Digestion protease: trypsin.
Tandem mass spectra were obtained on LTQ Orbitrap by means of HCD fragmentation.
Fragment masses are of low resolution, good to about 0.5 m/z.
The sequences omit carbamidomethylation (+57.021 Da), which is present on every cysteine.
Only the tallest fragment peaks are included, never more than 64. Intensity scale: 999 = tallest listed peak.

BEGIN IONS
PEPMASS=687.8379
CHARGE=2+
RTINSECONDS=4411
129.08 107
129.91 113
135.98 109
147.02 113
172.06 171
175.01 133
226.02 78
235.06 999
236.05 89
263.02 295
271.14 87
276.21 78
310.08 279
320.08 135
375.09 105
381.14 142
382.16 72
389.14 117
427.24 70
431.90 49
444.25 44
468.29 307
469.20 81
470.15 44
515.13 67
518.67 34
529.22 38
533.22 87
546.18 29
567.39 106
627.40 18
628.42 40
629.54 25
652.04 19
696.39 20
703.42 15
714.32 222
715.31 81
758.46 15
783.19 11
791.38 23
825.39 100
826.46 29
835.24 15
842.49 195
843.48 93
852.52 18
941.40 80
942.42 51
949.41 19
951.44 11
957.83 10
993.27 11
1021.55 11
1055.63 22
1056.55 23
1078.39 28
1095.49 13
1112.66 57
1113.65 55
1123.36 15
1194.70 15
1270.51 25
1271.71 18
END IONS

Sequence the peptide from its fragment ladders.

Given a precursor m/z of 687.8379 and a charge of 2+, the neutral mass equals 1373.661 Da.

y ions in order from the C-terminus, measured from water plus a proton (19.018):
y1 147.02: +128.00 = K/Q
y2 310.08: +163.06 = Y
y3 381.14: +71.06 = A
y4 468.29: +87.15 = S
y5 567.39: +99.10 = V
y6 714.32: +146.93 = F
y7 842.49: +128.17 = K/Q
y8 941.40: +98.91 = V
y9 1055.63: +114.23 = N
y10 1112.66: +57.03 = G
The whole peptide (MH+) lies 262.01 above the last y ion, matching a gap (could be D + F, or D + M(+15.99), or M + M, or V + Y, in either order)

b ions, from the N-terminus, starting at a proton (1.007):
b2 263.02: +262.01 = a gap (could be D + F, or D + M(+15.99), or M + M, or V + Y, in either order)
b3 320.08: +57.06 = G
b5 533.22: +213.14 = a gap (could be G + R, or N + V, in either order)

Combined: <262.01>GNV(K/Q)FVSAY(K/Q). These steps give only the mass of each gap.

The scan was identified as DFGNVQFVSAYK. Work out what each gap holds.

DF weighs 262.095, for the gap of 262.01.
Its calculated mass is 1373.662 Da, and the precursor gives 1373.661.

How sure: confident
Peak annotations:
- y1-H2O, 129.08
- immonium Y, 135.98
- y1, 147.02
- a2, 235.06
- b2, 263.02
- y2, 310.08
- b3, 320.08
- y3, 381.14
- y4, 468.29
- y4 M+1, 469.20
- b5-H2O, 515.13
- b5, 533.22
- y5, 567.39
- y6, 714.32
- y6 M+1, 715.31
- b7-NH3, 791.38
- y7-NH3, 825.39
- y7-NH3 M+1, 826.46
- y7, 842.49
- y7 M+1, 843.48
- y8, 941.40
- y8 M+1, 942.42
- y9, 1055.63
- y10, 1112.66